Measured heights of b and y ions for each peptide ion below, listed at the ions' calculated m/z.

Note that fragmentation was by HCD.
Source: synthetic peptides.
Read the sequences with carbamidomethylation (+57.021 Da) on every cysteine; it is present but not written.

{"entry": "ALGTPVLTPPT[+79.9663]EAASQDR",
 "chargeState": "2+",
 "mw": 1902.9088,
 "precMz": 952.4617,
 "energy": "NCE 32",
 "masses": [175.119, 185.128, 242.150, 343.198, 505.237, 576.240, 647.311, 652.403, 753.451, 776.353, 781.367, 1151.473, 1252.521, 1561.726],
 "heights": [12, 19, 14, 16, 9, 33, 17, 10, 9, 21, 19, 100, 23, 16],
 "ion": ["y1", "b2", "b3", "b4", "y4", "y10(2+)", "y6", "b7", "b8", "y7", "y14(2+)", "y10", "y11", "y14"]}

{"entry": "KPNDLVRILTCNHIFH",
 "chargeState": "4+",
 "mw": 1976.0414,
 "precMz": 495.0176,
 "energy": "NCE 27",
 "masses": [156.077, 303.145, 508.282, 521.280, 616.989],
 "heights": [23, 8, 15, 15, 100],
 "ion": ["y1", "y2", "y12(3+)", "b13(3+)", "y15(3+)"]}

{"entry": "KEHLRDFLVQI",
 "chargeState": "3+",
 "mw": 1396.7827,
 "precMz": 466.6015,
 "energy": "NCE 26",
 "masses": [132.102, 258.145, 260.160, 463.746, 520.288, 569.822, 570.830, 633.851, 1039.568, 1138.637],
 "heights": [27, 1, 5, 7, 86, 100, 14, 36, 3, 2],
 "ion": ["y1", "b2", "y2", "b7(2+)", "b8(2+)", "b9(2+)", "y9(2+)", "b10(2+)", "b8", "b9"]}

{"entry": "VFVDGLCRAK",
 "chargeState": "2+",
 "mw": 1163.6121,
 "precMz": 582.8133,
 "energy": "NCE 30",
 "masses": [147.113, 247.144, 346.213, 352.697, 374.251, 410.211, 459.745, 461.239, 533.279, 534.282, 647.366, 704.387, 819.414, 918.483, 1018.514, 1065.551],
 "heights": [9, 100, 6, 11, 4, 12, 53, 8, 50, 15, 5, 64, 90, 93, 2, 14],
 "ion": ["y1", "b2", "b3", "y6(2+)", "y3", "y7(2+)", "y8(2+)", "b4", "y9(2+)", "y4", "y5", "y6", "y7", "y8", "b9", "y9"]}

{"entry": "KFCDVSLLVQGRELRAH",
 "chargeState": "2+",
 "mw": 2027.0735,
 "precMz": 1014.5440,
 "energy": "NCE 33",
 "masses": [156.077, 227.114, 276.171, 383.215, 436.201, 496.299, 551.228, 625.342, 650.297, 689.899, 737.329, 739.434, 796.947, 838.464, 850.413, 876.962, 901.491, 937.009, 950.497, 963.497],
 "heights": [68, 28, 22, 14, 16, 54, 50, 12, 18, 12, 10, 100, 10, 12, 12, 6, 24, 14, 22, 14],
 "ion": ["y1", "y2", "b2", "y3", "b3", "y4", "b4", "y5", "b5", "y12(2+)", "b6", "y13(2+)", "y14(2+)", "y7", "b7", "y15(2+)", "b15(2+)", "b16(2+)", "y16(2+)", "b8"]}

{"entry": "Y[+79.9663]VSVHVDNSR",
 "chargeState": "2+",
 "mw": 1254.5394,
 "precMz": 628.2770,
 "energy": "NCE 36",
 "masses": [175.119, 262.151, 343.105, 364.178, 376.194, 413.712, 430.137, 457.228, 491.221, 506.762, 590.289, 666.265, 727.348, 765.333, 826.417, 880.360, 913.449],
 "heights": [11, 5, 32, 97, 50, 11, 23, 28, 47, 9, 78, 14, 100, 2, 20, 4, 55],
 "ion": ["y1", "y2", "b2", "y6(2+)", "y3", "y7(2+)", "b3", "y8(2+)", "y4", "y9(2+)", "y5", "b5", "y6", "b6", "y7", "b7", "y8"]}

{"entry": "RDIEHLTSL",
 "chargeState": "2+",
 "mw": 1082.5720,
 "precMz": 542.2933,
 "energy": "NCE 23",
 "masses": [132.102, 219.134, 272.135, 320.182, 326.164, 382.706, 385.219, 433.230, 476.746, 514.262, 570.325, 651.321, 764.405, 812.451, 865.453],
 "heights": [1, 10, 2, 19, 15, 33, 1, 100, 42, 8, 5, 25, 35, 2, 7],
 "ion": ["y1", "y2", "b2", "y3", "b5(2+)", "b6(2+)", "b3", "b7(2+)", "b8(2+)", "b4", "y5", "b5", "b6", "y7", "b7"]}

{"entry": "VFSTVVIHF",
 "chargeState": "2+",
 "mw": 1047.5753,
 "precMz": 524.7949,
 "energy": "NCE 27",
 "masses": [166.086, 247.144, 303.145, 334.176, 416.229, 475.261, 515.298, 534.292, 614.366, 715.414, 802.446, 949.514],
 "heights": [3, 40, 30, 5, 12, 2, 13, 2, 13, 16, 100, 20],
 "ion": ["y1", "b2", "y2", "b3", "y3", "y8(2+)", "y4", "b5", "y5", "y6", "y7", "y8"]}